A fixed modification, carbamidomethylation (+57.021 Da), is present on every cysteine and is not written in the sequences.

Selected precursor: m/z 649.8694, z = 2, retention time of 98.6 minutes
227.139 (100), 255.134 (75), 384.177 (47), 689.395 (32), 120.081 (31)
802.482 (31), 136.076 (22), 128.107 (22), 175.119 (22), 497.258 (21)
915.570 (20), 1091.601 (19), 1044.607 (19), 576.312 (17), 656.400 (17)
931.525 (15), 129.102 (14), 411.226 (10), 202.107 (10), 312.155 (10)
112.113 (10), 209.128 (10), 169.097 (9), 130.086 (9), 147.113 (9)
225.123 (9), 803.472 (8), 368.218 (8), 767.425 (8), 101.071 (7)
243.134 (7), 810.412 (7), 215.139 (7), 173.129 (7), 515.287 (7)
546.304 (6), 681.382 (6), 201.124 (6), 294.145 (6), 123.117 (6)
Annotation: 175.119 y1, 576.312 y5, 689.395 y6, 802.482 y7, 915.570 y8, 1044.607 y9, 255.134 b2, 384.177 b3, 497.258 b4, 227.139 a2, 215.139 int(LE-CO), 225.123 int(LE-H2O), 243.134 int(LE), 101.071 immonium Q
Best candidate: (+26)-DLELLIQTATR - strong
Mods: an acetaldehyde adduct on the N-terminus | Bonds covered: 6 of 10 | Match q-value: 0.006 | Source protein: Nucleobindin-1 (Nucb1, Q02819) | Taxon: Mus musculus | Observed mass: 1297.724 Da

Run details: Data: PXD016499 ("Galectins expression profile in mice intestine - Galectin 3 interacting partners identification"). Sample origin: Mus musculus. Conditions of this sample: strain: C57BL/6; material: jejunum enterocytes. Digestion protease: trypsin. Which fragmentation method? HCD.